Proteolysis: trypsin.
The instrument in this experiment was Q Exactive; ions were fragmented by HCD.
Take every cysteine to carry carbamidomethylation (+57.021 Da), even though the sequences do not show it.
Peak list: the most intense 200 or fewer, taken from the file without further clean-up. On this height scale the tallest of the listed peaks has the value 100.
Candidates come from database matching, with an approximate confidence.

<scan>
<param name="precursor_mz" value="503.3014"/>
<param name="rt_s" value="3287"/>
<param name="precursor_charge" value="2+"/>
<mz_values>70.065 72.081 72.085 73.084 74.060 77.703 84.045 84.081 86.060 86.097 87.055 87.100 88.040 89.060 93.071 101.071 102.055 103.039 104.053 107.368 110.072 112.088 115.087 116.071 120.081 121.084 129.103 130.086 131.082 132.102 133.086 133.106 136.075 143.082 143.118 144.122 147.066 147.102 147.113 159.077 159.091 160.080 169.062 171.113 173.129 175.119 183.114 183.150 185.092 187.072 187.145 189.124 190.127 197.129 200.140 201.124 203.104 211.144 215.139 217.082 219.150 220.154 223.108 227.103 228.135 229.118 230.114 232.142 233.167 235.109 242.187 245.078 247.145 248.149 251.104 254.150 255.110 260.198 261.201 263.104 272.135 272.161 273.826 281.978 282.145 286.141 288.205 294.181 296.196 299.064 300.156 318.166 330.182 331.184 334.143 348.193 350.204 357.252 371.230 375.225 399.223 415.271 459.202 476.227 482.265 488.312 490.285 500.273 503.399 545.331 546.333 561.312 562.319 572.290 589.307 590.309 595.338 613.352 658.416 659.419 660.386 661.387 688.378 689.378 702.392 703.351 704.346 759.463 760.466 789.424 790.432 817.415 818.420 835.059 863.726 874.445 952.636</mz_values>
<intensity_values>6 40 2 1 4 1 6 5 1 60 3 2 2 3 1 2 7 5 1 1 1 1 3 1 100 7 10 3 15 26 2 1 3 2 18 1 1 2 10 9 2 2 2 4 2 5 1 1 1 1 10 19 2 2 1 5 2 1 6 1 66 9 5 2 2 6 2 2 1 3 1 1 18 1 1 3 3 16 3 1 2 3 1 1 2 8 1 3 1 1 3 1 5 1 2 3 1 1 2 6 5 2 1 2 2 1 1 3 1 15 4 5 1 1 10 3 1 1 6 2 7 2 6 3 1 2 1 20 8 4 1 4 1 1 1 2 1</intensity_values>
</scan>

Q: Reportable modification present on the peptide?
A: None to report.

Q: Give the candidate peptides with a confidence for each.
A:
#1 FVTLGLDLK [0.99]

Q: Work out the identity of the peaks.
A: y1 = 147.113, y2 = 260.198, y3 = 375.225, y4 = 488.312, y5 = 545.331, y6 = 658.416, y7 = 759.463, b2 = 247.145, b3 = 348.193, y1-H2O = 129.103, y1-NH3 = 130.086, y2-H2O = 242.187, y7-H2O++ = 371.230, b3-H2O = 330.182, a2 = 219.150, int. LG-CO = 143.118, int. LG = 171.113, int. VT-CO = 173.129, int. VT-H2O = 183.114, int. TL-CO = 187.145, int. TL-H2O = 197.129, int. VT = 201.124, int. TL = 215.139, int. LD = 229.118, int. TLG-H2O = 254.150, int. TLG = 272.161, int. GLD = 286.141, int. LGLD = 399.223, immonium V = 72.081, immonium T = 74.060, immonium K-NH3 = 84.081, immonium L/I = 86.097, immonium D = 88.040, immonium F = 120.081, immonium V 13C = 73.084, immonium L/I 13C = 87.100, immonium F 13C = 121.084, int. LG-CO 13C = 144.122, a2 13C = 220.154, b2 13C = 248.149, y2 13C = 261.201, b3-H2O 13C = 331.184, y5 13C = 546.333, y6 13C = 659.419, y7 13C = 760.466

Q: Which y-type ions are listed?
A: y1, y2, y3, y4, y5, y6 and y7.

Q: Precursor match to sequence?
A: Calculated m/z: 503.3026; error: -2.4 ppm.

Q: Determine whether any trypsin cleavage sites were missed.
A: No missed cleavages.

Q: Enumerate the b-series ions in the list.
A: b2 and b3.